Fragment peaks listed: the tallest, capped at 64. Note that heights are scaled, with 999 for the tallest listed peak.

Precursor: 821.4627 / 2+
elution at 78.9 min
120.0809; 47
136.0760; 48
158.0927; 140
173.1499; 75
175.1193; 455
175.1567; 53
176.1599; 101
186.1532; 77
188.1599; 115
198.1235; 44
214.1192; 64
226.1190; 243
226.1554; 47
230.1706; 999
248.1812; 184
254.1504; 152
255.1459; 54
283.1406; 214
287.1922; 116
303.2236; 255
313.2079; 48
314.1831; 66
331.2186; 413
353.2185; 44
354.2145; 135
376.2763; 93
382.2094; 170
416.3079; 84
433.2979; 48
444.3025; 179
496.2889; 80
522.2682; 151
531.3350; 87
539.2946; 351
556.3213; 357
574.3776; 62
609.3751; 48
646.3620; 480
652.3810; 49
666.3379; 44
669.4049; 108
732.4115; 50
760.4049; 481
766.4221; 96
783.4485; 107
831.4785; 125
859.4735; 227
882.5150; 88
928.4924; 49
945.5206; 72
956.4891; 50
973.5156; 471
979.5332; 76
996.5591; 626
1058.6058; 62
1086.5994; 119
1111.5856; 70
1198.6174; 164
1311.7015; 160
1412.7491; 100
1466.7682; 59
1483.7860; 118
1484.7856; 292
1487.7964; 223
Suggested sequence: (tmt)-TLSDNVNLPQGVR
How sure: 0.99
Lower-ranked matches: none close
Modified residues: a TMT 6/10/11-plex tag on the N-terminus
Theoretical neutral mass: 1640.9049 Da
Error: +3.6 ppm
Bond coverage: 10 of 12
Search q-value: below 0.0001
Protein's organism: Mus musculus
Peak identities:
ion	m/z
cleaved tag	230.17
y9+	996.56
b5+	760.40
b4+	646.36
b7+	973.52
y1+	175.12
b1+	331.22
y5+	556.32
y5-NH3+	539.29
a1+	303.22
PQ internal	226.12
b6+	859.47
PQG internal	283.14
b2+	444.30
PQGV internal	382.21
y11+	1198.62
b10+	1311.70
y1-NH3+	158.09
a6+	831.48
b8+	1086.60
y6+	669.40
y7+	783.45
y7-NH3+	766.42
y8+	882.52
b3+	531.34
a2+	416.31
y9-NH3+	979.53
a7+	945.52
y10+	1111.59
y3-NH3+	314.18
NV internal	214.12
a8+	1058.61
a5+	732.41
b7-NH3+	956.49
y6-NH3+	652.38
PQ-CO internal	198.12

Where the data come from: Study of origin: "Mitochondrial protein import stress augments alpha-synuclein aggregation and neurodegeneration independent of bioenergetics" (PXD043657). The sample analysed here came from Mus musculus. Mouse model of Parkinson disease expressing A53T alpha-synuclein was compared with the same model carrying a mild mitochondrial protein import clogger (Ant1 mutant). Detergent-insoluble fractions of spinal cord were analysed by TMT proteomics to find co-aggregating mitochondrial proteins. Recorded for this sample: material: spinal cord, Triton X-100 insoluble fraction; extract: 0.5% Triton X-100 insoluble fraction. Proteolytic enzyme: trypsin. Spectra from Orbitrap Fusion Lumos.